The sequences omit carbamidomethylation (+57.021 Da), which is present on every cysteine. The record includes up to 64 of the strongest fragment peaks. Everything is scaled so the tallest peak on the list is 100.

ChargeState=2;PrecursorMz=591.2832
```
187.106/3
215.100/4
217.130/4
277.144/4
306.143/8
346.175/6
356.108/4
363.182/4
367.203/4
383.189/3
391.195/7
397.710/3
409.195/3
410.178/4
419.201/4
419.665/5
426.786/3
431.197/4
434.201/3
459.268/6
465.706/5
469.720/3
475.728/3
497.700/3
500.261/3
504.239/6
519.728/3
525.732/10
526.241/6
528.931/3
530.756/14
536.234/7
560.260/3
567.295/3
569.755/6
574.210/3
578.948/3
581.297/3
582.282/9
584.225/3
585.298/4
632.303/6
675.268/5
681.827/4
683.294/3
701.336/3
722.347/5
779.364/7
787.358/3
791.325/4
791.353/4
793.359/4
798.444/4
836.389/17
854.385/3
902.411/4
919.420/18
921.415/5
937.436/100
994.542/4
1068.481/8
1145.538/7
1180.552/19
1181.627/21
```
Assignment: LMTGFQNGGEK (99%)
Elemental formula: C50H80N14O17S
Calculated monoisotopic mass: 1180.5547 Da
Precursor mass error: -2.4 ppm
Explained intensity: 45%
Neutral mass: 1180.552 Da
Specificity: one end was not made by the enzyme
Peak annotations:
internal-TGF 306.143
b3 346.175
y8-NH3++ 410.178
internal-TGFQ 434.201
y5 504.239
y10-H2O++ 525.732
p-H2O++ 582.282
y6 632.303
y7 779.364
y8 836.389
y9-H2O 919.420
y9 937.436
y10 1068.481

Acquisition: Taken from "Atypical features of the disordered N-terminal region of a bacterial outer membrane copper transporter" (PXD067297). The sample analysed here came from Caulobacter vibrioides NA1000. Conditions of this sample: strain: NA1000; medium: PYE. Protein cleavage by trypsin. Instrument of acquisition: timsTOF Pro.